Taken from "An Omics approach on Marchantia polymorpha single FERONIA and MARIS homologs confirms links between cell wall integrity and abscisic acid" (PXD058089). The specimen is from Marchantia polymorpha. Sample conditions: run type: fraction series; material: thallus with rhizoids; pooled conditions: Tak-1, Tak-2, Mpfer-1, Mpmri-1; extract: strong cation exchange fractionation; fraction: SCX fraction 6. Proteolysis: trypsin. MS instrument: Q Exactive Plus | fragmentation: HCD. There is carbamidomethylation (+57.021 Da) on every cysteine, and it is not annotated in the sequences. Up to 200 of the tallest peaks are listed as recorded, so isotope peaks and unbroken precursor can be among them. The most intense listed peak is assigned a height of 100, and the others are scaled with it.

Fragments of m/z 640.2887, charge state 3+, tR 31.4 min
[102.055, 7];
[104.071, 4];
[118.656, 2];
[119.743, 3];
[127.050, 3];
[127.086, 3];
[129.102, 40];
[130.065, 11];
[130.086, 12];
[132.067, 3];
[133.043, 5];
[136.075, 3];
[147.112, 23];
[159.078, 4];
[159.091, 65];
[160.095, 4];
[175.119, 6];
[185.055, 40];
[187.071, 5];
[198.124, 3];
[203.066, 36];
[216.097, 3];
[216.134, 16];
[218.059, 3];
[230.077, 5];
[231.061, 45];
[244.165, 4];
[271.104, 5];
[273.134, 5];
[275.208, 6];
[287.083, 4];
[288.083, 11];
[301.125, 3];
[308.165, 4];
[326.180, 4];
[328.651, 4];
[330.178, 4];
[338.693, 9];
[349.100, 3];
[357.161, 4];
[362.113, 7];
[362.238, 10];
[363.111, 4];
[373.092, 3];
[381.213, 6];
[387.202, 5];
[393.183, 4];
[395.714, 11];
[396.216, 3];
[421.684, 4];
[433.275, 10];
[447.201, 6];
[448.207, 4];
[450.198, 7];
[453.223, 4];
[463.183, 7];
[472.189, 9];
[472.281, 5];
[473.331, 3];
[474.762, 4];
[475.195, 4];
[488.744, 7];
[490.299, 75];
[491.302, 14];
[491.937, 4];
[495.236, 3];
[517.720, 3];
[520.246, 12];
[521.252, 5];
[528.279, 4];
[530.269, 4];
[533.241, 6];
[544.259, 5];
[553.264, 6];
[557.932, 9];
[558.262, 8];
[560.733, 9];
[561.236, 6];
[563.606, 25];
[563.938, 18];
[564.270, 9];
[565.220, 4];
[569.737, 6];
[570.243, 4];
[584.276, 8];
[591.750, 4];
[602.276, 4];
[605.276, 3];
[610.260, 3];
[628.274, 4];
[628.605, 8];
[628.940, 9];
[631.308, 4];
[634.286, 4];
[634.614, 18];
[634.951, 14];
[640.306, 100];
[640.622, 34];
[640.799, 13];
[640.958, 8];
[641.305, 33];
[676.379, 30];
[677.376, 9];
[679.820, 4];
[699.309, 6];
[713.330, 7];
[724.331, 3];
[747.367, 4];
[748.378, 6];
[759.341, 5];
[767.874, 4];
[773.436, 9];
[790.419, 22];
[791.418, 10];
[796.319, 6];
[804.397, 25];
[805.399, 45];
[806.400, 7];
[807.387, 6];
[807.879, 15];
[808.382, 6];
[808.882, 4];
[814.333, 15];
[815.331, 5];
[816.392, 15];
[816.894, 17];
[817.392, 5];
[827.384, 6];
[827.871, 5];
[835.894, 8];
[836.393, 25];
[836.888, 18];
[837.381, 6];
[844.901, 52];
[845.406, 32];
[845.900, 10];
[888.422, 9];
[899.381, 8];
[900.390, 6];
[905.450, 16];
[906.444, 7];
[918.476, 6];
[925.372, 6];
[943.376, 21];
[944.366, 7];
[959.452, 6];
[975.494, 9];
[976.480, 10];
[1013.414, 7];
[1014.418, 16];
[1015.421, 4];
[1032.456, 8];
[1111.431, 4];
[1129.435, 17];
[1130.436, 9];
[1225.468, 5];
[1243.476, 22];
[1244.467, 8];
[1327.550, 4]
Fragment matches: 147.112 y1; 275.208 y2; 362.238 y3; 433.275 y4; 490.299 y5; 676.379 y6; 338.693 y6++; 790.419 y7; 395.714 y7++; 905.450 y8; 453.223 y8++; 976.480 y9; 488.744 y9++; 553.264 y10++; 767.874 y14++; 816.392 y15++; 844.901 y16++; 563.606 y16+++; 231.061 b2; 288.083 b3; 628.274 b6; 699.309 b7; 814.333 b8; 943.376 b9; 472.189 b9++; 1014.418 b10; 1129.435 b11; 565.220 b11++; 1243.476 b12; 129.102 y1-H2O; 130.086 y1-NH3; 472.281 y5-H2O; 330.178 y6-NH3++; 387.202 y7-NH3++; 888.422 y8-NH3; 959.452 y9-NH3; 544.259 y10-H2O++; 602.276 y11-NH3++; 759.341 y14-NH3++; 807.387 y15-H2O++; 807.879 y15-NH3++; 835.894 y16-H2O++; 836.393 y16-NH3++; 610.260 b6-H2O; 796.319 b8-H2O; 925.372 b9-H2O; 463.183 b9-H2O++; 1111.431 b11-H2O; 1225.468 b12-H2O; 203.066 a2; 634.286 precursor-H2O+++; 634.614 precursor-NH3+++; 159.078 int. AS; 187.071 int. AD; 198.124 int. SK-H2O; 216.097 int. GAS; 216.134 int. SK; 230.077 int. DN; 102.055 imm E; 159.091 imm W; 160.095 imm W isotope; 396.216 y7++ isotope; 491.302 y5 isotope; 563.938 y16+++ isotope; 564.270 y16+++ 2nd isotope; 634.951 precursor-NH3+++ isotope; 791.418 y7 isotope; 808.382 y15-NH3++ isotope; 808.882 y15-NH3++ 2nd isotope; 815.331 b8 isotope; 816.894 y15++ isotope; 817.392 y15++ 2nd isotope; 836.888 y16-NH3++ isotope; 845.406 y16++ isotope; 1015.421 b10 isotope; 1130.436 b11 isotope
Putative peptide: DDGPSRADEADNWGASKK
Confidence in the match: near certain, 99%
PTMs: none
Formula: C78H119N25O32
Monoisotopic mass: 1917.8453 Da
Precursor mass error: -0.5 ppm
Matched intensity: 59%
Cleavages seen: 15 of 17
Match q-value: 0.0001
Measured neutral mass: 1917.844 Da
Order taken from the database: S5-R6
Likely interfering peptide: GSCGIGGGIGGGSSR [z=2] - 175.119 y1; 362.113 b4; 475.195 b5; 520.246 y6; 804.397 y10